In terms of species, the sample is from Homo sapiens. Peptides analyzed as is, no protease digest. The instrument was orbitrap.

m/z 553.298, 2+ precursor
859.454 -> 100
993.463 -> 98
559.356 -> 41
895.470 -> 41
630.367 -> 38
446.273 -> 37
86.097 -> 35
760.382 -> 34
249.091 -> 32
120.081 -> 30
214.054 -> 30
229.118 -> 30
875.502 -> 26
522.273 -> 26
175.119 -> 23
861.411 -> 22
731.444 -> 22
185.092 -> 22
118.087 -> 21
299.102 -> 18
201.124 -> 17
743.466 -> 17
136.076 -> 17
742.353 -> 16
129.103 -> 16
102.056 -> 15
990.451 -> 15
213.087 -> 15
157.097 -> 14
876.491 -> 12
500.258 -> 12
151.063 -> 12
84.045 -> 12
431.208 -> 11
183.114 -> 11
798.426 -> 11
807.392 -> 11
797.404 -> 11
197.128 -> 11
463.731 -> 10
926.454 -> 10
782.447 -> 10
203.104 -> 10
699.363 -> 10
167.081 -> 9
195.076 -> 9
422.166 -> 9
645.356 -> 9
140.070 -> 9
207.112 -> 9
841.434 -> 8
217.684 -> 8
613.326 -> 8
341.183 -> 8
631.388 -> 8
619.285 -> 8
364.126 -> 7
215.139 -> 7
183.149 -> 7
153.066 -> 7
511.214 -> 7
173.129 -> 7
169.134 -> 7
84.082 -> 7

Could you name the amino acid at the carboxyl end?
R = arginine.

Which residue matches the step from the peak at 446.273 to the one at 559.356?
The gap equals 113.083 and corresponds to leucine or isoleucine (L/I), which has a residue mass of 113.084.

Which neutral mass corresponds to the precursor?
Computed: 1104.581 Da. Method: (m/z − 1.00728) × 2.

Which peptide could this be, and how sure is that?
ETGSTALSIAR (99%)

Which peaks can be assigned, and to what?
{"y_5": 559.356, "y_4": 446.273, "imm L/I": 86.097, "y_9": 875.502, "y_1": 175.119, "y_7": 731.444, "a_1": 102.056, "b_2-H2O": 213.087, "imm E-H2O": 84.045, "a_2": 203.104}
Further peaks fit a co-eluting peptide: TM(+15.99)VDRIEEV, 2+, precursor 554.27. Ions: y_1 118.087, b_2 249.091, b_5 619.285, y_5 645.356, y_6 760.382, y_7 859.454, b_7 861.411